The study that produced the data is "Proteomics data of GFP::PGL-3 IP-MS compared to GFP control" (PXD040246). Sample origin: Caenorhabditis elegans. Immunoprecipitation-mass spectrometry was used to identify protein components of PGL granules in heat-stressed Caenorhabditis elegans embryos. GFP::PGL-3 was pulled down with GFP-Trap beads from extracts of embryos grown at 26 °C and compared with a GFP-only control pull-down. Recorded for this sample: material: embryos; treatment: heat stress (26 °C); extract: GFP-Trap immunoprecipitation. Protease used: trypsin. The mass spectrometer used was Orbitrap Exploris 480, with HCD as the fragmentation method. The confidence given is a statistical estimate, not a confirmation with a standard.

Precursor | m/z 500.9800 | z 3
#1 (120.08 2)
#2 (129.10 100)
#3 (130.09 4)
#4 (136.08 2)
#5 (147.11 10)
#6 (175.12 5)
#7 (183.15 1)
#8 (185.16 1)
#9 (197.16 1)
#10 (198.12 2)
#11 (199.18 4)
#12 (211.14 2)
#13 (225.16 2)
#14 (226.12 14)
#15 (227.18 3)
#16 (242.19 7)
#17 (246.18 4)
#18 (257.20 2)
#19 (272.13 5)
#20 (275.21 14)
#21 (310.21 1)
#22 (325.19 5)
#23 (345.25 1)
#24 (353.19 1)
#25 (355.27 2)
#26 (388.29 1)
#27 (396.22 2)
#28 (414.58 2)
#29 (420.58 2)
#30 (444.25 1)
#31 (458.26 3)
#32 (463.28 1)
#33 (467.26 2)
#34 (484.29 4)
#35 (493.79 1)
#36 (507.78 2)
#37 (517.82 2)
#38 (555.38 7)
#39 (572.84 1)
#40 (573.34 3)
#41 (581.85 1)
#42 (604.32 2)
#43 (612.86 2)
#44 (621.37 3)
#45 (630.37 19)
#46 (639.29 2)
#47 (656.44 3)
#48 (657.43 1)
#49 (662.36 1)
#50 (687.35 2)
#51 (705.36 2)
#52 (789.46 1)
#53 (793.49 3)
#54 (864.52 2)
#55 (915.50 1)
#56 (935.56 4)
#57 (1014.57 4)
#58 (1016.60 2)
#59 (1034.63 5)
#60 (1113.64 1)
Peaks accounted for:
ion	m/z
y1-18	129.10
y12^2+	630.37
y1	147.11
b2	242.19
y5	555.38
y10	1034.63
internal PQV	325.19
y2	246.18
y9	935.56
y1-17	130.09
y12-18^2+	621.37
y7	793.49
y6	656.44
y8	864.52
internal PQVAA	467.26
internal PQVA	396.22
y12^3+	420.58
y10^2+	517.82
b2-17	225.16
internal PQVAAH	604.32
y11-18^2+	572.84
y11^2+	581.85
y13^3+	463.28
y3	345.25
internal PLV	310.21
Peptide call: LKPQVAAHTPLVVK
Confidence: secure, 99%
Lower-ranked matches: none
Formula: C70H121N19O17
Monoisotopic mass: 1499.9188 Da
Source protein: Probable glutamine--tRNA ligase (qars-1, O62431)
Protein positions: 58-71
Organism: Caenorhabditis elegans
Order not shown by the fragments: P10-L11